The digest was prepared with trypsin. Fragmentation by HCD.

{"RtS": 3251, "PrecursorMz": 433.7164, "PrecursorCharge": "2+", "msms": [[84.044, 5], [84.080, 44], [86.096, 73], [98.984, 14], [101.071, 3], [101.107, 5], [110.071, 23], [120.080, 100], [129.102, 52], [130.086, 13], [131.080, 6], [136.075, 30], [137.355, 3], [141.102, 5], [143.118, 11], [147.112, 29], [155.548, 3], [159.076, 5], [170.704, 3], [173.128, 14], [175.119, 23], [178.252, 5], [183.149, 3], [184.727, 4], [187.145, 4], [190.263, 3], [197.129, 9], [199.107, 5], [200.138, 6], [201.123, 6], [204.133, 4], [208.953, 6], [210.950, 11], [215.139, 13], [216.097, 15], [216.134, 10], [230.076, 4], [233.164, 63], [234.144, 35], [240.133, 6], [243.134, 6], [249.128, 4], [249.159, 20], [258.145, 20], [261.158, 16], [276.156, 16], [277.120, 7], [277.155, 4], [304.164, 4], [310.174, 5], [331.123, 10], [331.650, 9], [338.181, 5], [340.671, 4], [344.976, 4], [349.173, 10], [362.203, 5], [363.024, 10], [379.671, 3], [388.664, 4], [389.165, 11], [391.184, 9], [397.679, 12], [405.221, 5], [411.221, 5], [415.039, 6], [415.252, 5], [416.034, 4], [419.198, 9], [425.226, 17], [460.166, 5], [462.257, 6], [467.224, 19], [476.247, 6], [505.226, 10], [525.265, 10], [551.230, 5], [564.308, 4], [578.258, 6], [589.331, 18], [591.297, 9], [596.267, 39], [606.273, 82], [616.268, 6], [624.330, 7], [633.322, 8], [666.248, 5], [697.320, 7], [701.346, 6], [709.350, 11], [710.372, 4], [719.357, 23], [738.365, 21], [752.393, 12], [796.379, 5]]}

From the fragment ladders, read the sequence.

Precursor m/z 433.7164, charge 2+, neutral mass 865.418 Da.

y ions in order from the C-terminus, measured from water plus a proton (19.018):
y1 147.112: +128.094 = K
y2 276.156: +129.044 = E
y3 391.184: +115.028 = D
y4 505.226: +114.042 = N
y5 606.273: +101.047 = T
y6 719.357: +113.084 = L/I
From the last y ion to the intact peptide (MH+): 147.07 = F

Series: b; read from: N-terminus; start: a proton (1.007):
b2 261.158: +260.151 = tentatively F + L/I, order unknown
b3 362.203: +101.045 = T
b4 476.247: +114.044 = N
What is left from the last b ion to MH+ less water: 372.17 = possibly W + W

The matched peptide reads FLTNDEK and has a calculated mass of 865.418 Da. The ladders do not distinguish L from I.

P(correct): 0.99
Fragment assignments: Imm-E-H2O 84.044, Imm-K-NH3 84.080, Imm-L/I 86.096, Imm-K 101.107, Imm-F 120.080, y1-H2O 129.102, y1-NH3 130.086, y1 147.112, a2 233.164, y2-H2O 258.145, b2 261.158, y2 276.156, internal TND 331.123, b3 362.203, y3 391.184, internal TNDE 460.166, b4 476.247, y4 505.226, y5 606.273, y6-H2O 701.346, y6 719.357
Likely also present: KFEIDSK, 2+, precursor 433.73. Ions: y2 234.144, y3 349.173, y4 462.257, y5 591.297, b5 633.322, y6 738.365